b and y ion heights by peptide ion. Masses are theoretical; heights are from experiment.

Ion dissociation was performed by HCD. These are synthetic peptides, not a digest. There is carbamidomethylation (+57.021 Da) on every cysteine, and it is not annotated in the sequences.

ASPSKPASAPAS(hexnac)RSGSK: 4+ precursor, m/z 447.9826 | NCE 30
147.113[70] [y1] 159.076[1000] [b2] 234.145[20] [y2] 256.129[140] [b3] 284.658[10] [b6^2]
320.177[130] [b7^2] 331.505[70] [y8^3] 378.198[60] [y4] 440.225[50] [y12^3] 471.256[80] [b5]
496.754[240] [y8^2] 534.299[60] [y5] 544.285[220] [y15^3] 568.309[70] [b6] 575.789[60] [y10^2]
639.346[250] [b7] 659.833[410] [y12^2] 723.881[60] [y13^2] 726.378[60] [b8] 767.397[70] [y14^2]
824.411[20] [y6] 895.448[20] [y7] 992.501[140] [y8]

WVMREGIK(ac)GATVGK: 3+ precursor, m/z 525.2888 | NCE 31
147.113[60] [y1] 204.134[160] [y2] 286.155[50] [b2] 303.203[70] [y3] 351.711[50] [y7^2]
404.250[50] [y4] 475.287[20] [y5] 532.309[190] [y6] 579.336[50] [y11^2] 644.856[1000] [y12^2]
694.390[750] [y13^2] 702.414[110] [y7] 759.361[50] [b6] 872.445[110] [b7] 1001.563[10] [y10]

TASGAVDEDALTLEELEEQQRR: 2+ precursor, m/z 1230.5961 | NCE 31
173.092[10] [b2] 175.119[90] [y1] 388.183[40] [b5] 487.251[10] [b6] 587.337[60] [y4]
715.865[20] [y11^2] 716.380[70] [y5] 772.407[50] [y12^2] 807.926[1000] [y13^2] 845.422[10] [y6]
846.348[30] [b9] 865.439[120] [y14^2] 917.385[20] [b10] 929.961[740] [y15^2] 958.506[40] [y7]
987.474[50] [y16^2] 1030.469[20] [b11] 1037.008[20] [y17^2] 1072.527[20] [y18^2] 1087.549[40] [y8]
1101.038[30] [y19^2] 1144.554[70] [y20^2] 1216.592[20] [y9] 1329.676[20] [y10] 1373.643[10] [b14]
1430.723[20] [y11] 1614.845[20] [y13]

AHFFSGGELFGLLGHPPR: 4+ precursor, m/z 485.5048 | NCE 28
175.119[60] [y1] 209.103[150] [b2] 253.645[70] [y4^2] 272.172[40] [y2] 282.156[60] [y5^2]
331.859[110] [y9^3] 338.698[180] [y6^2] 356.172[190] [b3] 369.224[640] [y3] 369.554[20] [y10^3]
395.240[110] [y7^2] 417.182[40] [b8^2] 423.751[860] [y8^2] 497.285[1000] [y9^2] 503.240[80] [b4]
506.283[100] [y4] 553.827[240] [y10^2] 563.305[360] [y5] 590.272[50] [b5] 618.348[30] [y11^2]
646.859[10] [y12^2] 647.294[70] [b6] 676.389[200] [y6] 704.315[200] [b7] 789.473[10] [y7]
833.358[680] [b8] 846.494[100] [y8] 946.442[160] [b9] 993.563[30] [y9]

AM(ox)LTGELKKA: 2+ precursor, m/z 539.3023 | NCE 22
218.150[380] [y2] 219.080[810] [b2] 332.164[300] [b3] 346.245[130] [y3] 430.266[110] [y8^2]
433.212[270] [b4] 459.329[100] [y4] 494.778[580] [b9^2] 503.784[450] [y9^2] 588.372[50] [y5]
619.276[150] [b6] 645.393[420] [y6] 732.360[220] [b7] 746.441[660] [y7] 859.525[1000] [y8]